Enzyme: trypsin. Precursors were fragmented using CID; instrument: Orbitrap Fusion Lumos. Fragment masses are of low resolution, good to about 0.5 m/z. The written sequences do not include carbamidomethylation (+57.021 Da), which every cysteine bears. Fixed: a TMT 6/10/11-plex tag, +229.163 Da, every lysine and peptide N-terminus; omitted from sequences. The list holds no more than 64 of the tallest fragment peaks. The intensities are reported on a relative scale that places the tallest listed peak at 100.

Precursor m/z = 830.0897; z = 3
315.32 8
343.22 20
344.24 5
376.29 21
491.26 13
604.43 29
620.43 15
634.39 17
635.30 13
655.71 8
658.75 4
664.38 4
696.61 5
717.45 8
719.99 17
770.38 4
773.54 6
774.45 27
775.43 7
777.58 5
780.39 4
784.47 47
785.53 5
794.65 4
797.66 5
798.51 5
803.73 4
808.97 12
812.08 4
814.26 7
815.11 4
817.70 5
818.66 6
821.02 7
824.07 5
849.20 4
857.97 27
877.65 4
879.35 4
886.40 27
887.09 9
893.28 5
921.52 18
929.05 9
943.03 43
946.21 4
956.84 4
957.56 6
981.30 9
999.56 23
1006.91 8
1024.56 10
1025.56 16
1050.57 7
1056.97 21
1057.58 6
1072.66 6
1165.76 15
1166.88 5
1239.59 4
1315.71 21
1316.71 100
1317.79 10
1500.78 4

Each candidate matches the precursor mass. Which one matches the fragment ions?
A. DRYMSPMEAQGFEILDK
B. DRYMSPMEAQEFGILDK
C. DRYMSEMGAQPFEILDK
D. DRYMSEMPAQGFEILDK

B, namely DRYMSPMEAQEFGILDK. Matched b and y ions: 16 for A, 20 for B, 12 for C and 16 for D.

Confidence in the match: 0.99
Annotated peaks: 376.29 = y1 | 491.26 = y2 | 604.43 = y3 | 620.43 = b8²⁺ | 655.71 = b9²⁺ | 664.38 = b3 | 717.45 = y4 | 719.99 = b10²⁺ | 774.45 = y5 | 784.47 = b11²⁺ | 824.07 = p-H2O³⁺ | 857.97 = b12²⁺ | 886.40 = b13²⁺ | 921.52 = y6 | 943.03 = b14²⁺ | 999.56 = b15²⁺ | 1050.57 = y7 | 1056.97 = b16²⁺ | 1072.66 = y16²⁺ | 1239.59 = b8